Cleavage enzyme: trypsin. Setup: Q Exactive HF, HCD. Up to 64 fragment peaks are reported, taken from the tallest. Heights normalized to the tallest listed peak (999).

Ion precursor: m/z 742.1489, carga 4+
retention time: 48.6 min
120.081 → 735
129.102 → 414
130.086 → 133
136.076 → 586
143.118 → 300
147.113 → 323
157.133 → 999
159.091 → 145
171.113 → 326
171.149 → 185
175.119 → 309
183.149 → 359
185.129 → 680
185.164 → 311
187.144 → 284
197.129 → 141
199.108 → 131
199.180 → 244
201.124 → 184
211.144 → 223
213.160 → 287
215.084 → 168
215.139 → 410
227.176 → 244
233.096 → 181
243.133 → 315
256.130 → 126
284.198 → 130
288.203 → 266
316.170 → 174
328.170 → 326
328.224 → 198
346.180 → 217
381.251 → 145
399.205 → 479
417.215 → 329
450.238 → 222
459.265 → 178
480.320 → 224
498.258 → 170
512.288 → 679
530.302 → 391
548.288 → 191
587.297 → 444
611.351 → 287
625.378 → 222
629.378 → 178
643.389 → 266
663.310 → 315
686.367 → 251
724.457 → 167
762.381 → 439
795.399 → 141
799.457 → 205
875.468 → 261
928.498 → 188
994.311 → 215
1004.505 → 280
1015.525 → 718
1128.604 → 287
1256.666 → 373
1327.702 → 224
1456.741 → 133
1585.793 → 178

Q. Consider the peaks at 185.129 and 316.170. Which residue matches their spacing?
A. Here the gap is 131.041, a match for methionine (M) with its residue mass of 131.040.

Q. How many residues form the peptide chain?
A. 30 residues in total.

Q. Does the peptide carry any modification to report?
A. No reportable modification.

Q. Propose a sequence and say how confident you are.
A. ALMTIIVVGGGPTGIEEAGAISELVHTAMK (99%)

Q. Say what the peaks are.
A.
147.113  y1
450.238  y4
587.297  y5
686.367  y6
799.457  y7
928.498  y8
1015.525  y9
1128.604  y10
1256.666  y12
1327.702  y13
1456.741  y14
1585.793  y15
185.129  b2
316.170  b3
417.215  b4
530.302  b5
643.389  b6
129.102  y1-H2O
130.086  y1-NH3
399.205  b4-H2O
512.288  b5-H2O
625.378  b6-H2O
157.133  a2
143.118  internal GI-CO
171.113  internal GI
185.164  internal IV-CO
187.144  internal TI-CO
197.129  internal TI-H2O
199.108  internal PT
199.180  internal II-CO
201.124  internal IS
213.160  internal IV
215.084  internal MT-H2O
215.139  internal TI
227.176  internal II
233.096  internal MT
243.133  internal IE
256.130  internal GPT
328.170  internal LMT-H2O
328.224  internal TII
346.180  internal LMT
459.265  internal LMTI
498.258  internal PTGIE

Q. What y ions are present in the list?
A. y1, y4, y5, y6, y7, y8, y9, y10, y12, y13, y14 and y15.

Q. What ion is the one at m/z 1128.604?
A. Peak at m/z 1128.604, assigned y10: the last 10 residues (ISELVHTAMK), charge 1+.